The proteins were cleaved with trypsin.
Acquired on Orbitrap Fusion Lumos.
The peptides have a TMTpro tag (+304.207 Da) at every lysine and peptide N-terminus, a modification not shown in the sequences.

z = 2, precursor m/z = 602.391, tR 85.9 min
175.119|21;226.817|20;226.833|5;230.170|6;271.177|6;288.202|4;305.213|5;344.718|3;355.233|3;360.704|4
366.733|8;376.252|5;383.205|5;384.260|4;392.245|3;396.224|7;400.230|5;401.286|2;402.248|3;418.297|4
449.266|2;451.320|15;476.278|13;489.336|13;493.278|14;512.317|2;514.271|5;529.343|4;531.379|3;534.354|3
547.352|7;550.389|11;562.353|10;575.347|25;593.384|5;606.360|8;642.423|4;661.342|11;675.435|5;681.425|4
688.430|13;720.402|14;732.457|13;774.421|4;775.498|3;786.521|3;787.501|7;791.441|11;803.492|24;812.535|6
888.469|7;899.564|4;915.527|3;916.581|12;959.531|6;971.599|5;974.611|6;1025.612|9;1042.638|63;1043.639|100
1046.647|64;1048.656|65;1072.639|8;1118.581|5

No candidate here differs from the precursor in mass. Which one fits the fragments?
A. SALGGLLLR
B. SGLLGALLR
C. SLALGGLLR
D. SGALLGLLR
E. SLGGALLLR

SGLLGALLR, choice B. Ion matches (b and y): 7 for A, 13 for B, 7 for C, 8 for D and 9 for E.

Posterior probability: 0.99
Peak annotations: y1 175.119, y2 288.202, y3 401.286, y5 529.343, y6 642.423, y8 812.535, b1 392.245, b2 449.266, b3 562.353, b4 675.435, b5 732.457, b6 803.492, b7 916.581, y2-17 271.177, y3-17 384.260, y5-17 512.317, a3 534.354, a6 775.498, prec-18^2 593.384, cleaved tag 305.213
Likely co-fragmented peptide: GMINAVSFMVK (3+, m/z 602.35): y1 451.320, b2 493.278, y2 550.389, b3 606.360, y3 681.425, b4 720.402, b5 791.441, y5 915.527